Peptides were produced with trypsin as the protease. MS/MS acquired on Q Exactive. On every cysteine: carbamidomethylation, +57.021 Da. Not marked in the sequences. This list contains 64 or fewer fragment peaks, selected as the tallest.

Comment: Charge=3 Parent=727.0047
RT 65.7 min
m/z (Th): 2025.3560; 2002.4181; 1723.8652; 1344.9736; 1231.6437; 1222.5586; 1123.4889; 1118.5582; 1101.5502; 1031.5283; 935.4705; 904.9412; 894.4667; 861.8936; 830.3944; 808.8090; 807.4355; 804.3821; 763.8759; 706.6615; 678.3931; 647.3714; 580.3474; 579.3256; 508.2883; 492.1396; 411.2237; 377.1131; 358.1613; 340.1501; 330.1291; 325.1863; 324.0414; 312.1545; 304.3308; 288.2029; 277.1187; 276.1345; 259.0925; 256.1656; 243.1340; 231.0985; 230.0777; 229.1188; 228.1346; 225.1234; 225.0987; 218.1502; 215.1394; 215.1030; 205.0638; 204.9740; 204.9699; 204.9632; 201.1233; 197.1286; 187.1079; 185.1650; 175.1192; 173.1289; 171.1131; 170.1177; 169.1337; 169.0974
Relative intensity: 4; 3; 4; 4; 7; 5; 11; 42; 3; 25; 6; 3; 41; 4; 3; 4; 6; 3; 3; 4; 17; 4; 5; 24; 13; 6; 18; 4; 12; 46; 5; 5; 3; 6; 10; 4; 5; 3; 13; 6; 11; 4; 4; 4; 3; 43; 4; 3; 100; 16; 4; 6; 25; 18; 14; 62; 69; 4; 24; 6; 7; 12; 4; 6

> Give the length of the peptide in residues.
It has 20 residues.

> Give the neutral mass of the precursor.
2177.992 Da = 3 × (m/z − 1.00728).

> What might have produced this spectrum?
#1 EIDVDGDGM[Oxidation]ISHSEVAGYLR	confident, 99%

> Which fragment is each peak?
215.1394 -> a(2), 187.1079 -> internal DV-CO, 340.1501 -> b(3)-H2O, 225.1234 -> b(2)-H2O, 1118.5582 -> y(10), 894.4667 -> y(8), 1031.5283 -> y(9), 579.3256 -> y(5), 175.1192 -> y(1), 678.3931 -> y(6), 215.1030 -> internal DV, 201.1233 -> internal IS, 508.2883 -> y(4), 358.1613 -> b(3), 243.1340 -> b(2), 1231.6437 -> y(11), 171.1131 -> internal VA, 807.4355 -> y(7), 173.1289 -> internal IS-CO, 330.1291 -> internal DVD, 861.8936 -> y(16)++, 225.0987 -> internal SH, 288.2029 -> y(2), 377.1131 -> internal GDGM[Oxidation], 205.0638 -> internal GM[Oxidation], 230.0777 -> internal GDG, 229.1188 -> internal ID, 228.1346 -> internal VAG, 804.3821 -> y(15)++